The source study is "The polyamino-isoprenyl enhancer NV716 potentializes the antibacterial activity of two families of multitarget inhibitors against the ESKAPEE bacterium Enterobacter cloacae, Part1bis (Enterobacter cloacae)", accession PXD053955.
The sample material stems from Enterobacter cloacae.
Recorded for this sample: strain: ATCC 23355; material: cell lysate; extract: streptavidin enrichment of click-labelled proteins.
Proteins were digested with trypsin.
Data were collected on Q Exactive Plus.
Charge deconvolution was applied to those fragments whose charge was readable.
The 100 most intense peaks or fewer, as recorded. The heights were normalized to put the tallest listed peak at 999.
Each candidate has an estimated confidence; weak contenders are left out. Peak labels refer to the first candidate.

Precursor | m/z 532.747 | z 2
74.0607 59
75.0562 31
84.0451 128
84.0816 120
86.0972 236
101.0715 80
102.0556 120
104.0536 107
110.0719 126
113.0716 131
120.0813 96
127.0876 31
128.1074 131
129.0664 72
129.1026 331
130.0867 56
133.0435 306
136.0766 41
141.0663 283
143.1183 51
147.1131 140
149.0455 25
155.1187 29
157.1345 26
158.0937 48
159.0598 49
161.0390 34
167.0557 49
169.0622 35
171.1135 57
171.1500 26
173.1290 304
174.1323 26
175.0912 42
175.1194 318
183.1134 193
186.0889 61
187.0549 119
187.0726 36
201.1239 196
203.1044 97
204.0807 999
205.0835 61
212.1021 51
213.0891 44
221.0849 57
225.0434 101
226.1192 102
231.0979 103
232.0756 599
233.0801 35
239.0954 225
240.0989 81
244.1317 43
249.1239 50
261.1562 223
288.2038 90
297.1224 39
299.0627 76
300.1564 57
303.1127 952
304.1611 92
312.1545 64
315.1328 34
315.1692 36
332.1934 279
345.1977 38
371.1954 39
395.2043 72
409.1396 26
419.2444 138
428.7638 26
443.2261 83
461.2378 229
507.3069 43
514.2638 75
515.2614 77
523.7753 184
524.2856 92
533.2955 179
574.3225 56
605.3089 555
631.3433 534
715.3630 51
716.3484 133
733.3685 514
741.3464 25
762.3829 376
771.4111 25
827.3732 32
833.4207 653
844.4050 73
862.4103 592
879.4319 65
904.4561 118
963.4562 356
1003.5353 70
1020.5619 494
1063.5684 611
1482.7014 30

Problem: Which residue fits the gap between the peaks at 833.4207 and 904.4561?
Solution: Gap 71.0354: alanine (A), residue mass 71.0371.

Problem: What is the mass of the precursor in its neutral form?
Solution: Neutral mass: 1063.479 Da; formula: (m/z − 1.00728) × 2.

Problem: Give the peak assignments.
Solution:
204.0807,a2
303.1127,b3
833.4207,y8
232.0756,b2
631.3433,y6
762.3829,y7
129.1026,y1-H2O
133.0435,a1
332.1934,y3
86.0972,imm. L/I
461.2378,y4
261.1562,y2
147.1131,y1
84.0451,imm. E-H2O
102.0556,imm. E
84.0816,imm. K-NH3
904.4561,y9
104.0536,imm. M
443.2261,y4-H2O
205.0835,a2+i
300.1564,int GIE
574.3225,y5
130.0867,y1-NH3
244.1317,y2-NH3
371.1954,int GIEA
297.1224,int EAN-H2O
315.1692,y3-NH3
233.0801,b2+i
315.1328,int EAN

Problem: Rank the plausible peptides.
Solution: C[+57.0215]AAMGIEANK, 0.99